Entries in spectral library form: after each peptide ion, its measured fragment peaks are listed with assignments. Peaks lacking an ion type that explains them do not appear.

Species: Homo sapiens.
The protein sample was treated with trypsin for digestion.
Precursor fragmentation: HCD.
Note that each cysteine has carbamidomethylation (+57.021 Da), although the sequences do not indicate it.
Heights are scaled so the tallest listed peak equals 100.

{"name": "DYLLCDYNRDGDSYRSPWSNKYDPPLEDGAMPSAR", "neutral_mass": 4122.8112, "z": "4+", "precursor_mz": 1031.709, "ions": [[620.8020,100,"y12++"],[1240.5979,58,"y12"],[1442.6104,49,"b23++"],[1143.5432,35,"y11"],[689.3379,31,"y7"],[279.0970,28,"b2"],[251.1022,26,"a2"],[933.4088,26,"y9"],[804.3658,24,"y8"],[962.0779,19,"b23+++"],[1434.1073,17,"b23-NH3++"],[430.2396,16,"y4"],[1046.4935,16,"y10"],[1500.5909,14,"b12"],[1239.5233,13,"b20++"],[392.1803,13,"b3"],[1303.5720,13,"b21++"],[572.2770,13,"y11++"],[136.0753,11,"immonium Y"],[1355.6121,10,"y13"],[175.1191,9,"y1"],[994.4266,9,"b24+++"],[923.7343,9,"b22+++"],[1328.5562,9,"b10"],[1385.1014,7,"b22++"],[185.0925,6,"internal-SP"],[561.2802,6,"y5"],[1376.5869,6,"b22-NH3++"],[437.2391,6,"internal-PPLE"],[612.2963,6,"y12-H2O++ iso1"],[611.7997,5,"y12-H2O++"],[632.3160,5,"y6"]]}
Probability: 99%